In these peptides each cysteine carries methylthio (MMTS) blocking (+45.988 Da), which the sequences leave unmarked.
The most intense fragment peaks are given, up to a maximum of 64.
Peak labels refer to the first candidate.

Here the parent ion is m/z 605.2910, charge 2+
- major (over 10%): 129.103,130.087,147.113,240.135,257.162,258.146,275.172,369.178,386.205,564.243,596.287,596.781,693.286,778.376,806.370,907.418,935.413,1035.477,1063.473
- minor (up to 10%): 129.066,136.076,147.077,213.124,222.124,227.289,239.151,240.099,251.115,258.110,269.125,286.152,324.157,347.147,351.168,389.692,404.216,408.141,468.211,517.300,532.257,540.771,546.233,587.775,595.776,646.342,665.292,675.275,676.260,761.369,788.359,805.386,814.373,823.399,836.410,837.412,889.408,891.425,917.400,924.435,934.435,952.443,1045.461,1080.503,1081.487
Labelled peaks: 147.113 y1 | 275.172 y2 | 404.216 y3 | 517.300 y4 | 646.342 y5 | 761.369 y6 | 924.435 y7 | 540.771 y8 2+ | 286.152 b2 | 564.243 b4 | 693.286 b5 | 347.147 b5 2+ | 806.370 b6 | 935.413 b7 | 468.211 b7 2+ | 1063.473 b8 | 129.103 y1-H2O | 130.087 y1-NH3 | 257.162 y2-H2O | 258.146 y2-NH3 | 386.205 y3-H2O | 532.257 y8-NH3 2+ | 269.125 b2-NH3 | 546.233 b4-H2O | 675.275 b5-H2O | 676.260 b5-NH3 | 788.359 b6-H2O | 917.400 b7-H2O | 1045.461 b8-H2O | 665.292 a5 | 778.376 a6 | 907.418 a7 | 1035.477 a8 | 596.287 precursor-H2O 2+ | 596.781 precursor-NH3 2+ | 240.099 int. EQ-H2O | 258.110 int. EQ | 408.141 int. YDE | 136.076 immonium Y
Peptide: ERYDEIEQK (confident, 99%)
Mods: none
Monoisotopic mass: 1208.5673 Da
Measured neutral mass: 1208.567 Da
Order not shown by the fragments: none

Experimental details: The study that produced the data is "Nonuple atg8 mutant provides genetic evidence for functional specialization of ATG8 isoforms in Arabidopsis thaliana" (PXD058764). Organism of origin: Arabidopsis thaliana. Experimental condition: strain: Col-0; material: seedlings, 7-day-old; extract: streptavidin pull-down of biotinylated proteins, on-bead trypsin digest. Proteins were subjected to digestion with trypsin. Fragment spectra were generated by HCD and measured on Orbitrap Exploris 480.